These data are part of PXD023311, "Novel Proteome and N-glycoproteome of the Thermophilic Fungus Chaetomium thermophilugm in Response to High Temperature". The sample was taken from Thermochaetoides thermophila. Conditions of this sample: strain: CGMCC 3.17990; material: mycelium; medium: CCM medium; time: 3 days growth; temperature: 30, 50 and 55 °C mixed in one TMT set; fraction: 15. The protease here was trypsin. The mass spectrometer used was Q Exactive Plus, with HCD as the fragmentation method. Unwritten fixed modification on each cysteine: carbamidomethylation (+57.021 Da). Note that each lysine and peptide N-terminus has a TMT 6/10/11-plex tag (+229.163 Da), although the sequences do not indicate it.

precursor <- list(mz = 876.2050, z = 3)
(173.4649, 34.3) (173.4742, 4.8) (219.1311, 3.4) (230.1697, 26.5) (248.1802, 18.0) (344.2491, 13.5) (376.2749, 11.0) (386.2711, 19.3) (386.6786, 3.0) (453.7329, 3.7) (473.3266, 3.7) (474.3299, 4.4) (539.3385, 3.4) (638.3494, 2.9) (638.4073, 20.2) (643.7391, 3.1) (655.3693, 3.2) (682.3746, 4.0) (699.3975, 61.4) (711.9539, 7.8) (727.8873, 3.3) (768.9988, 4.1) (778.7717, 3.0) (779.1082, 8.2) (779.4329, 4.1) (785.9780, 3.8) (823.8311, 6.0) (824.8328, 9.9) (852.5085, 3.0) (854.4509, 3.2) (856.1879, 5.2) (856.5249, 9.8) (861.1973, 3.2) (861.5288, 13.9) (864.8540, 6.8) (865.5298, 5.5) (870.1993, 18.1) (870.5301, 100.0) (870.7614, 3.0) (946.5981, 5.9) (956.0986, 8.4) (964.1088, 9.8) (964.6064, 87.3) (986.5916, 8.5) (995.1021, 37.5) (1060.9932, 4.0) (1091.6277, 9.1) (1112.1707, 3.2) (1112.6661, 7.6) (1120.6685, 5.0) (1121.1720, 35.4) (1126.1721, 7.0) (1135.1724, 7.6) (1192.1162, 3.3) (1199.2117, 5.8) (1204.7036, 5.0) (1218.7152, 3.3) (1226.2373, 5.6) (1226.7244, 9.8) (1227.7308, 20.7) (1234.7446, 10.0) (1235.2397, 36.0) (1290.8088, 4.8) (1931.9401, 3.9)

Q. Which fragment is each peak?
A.
376.2749,y1
539.3385,y2
638.4073,y3
1091.6277,y7
1204.7036,y8
785.9780,y11(2+)
964.6064,y12(2+)
1121.1720,y15(2+)
386.2711,b1
699.3975,b4
711.9539,b8(2+)
995.1021,b13(2+)
1126.1721,b15(2+)
956.0986,y12-17(2+)
1112.1707,y15-18(2+)
1112.6661,y15-17(2+)
682.3746,b4-17
986.5916,b13-17(2+)
870.1993,precursor-18(3+)
870.5301,precursor-17(3+)
230.1697,cleaved tag

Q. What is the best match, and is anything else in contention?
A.
* RPTDKPLRLPLQDVYK, secure, 99%